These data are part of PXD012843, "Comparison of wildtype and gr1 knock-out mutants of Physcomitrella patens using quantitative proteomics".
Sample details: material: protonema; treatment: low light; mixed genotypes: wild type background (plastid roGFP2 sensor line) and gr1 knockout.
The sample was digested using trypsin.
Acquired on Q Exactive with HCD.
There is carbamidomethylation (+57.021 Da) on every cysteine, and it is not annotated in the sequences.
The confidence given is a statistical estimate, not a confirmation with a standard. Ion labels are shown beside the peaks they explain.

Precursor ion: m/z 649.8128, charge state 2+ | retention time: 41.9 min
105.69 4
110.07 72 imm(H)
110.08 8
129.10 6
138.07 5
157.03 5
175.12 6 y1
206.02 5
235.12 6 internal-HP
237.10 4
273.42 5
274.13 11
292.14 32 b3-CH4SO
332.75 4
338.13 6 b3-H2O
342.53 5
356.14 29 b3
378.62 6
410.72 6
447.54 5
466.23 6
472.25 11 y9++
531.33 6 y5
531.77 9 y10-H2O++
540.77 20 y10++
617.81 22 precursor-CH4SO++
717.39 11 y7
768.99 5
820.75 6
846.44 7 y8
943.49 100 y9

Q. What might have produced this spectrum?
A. {"M[+15.9949]AHPEGELATAR": "almost certain, 99%"}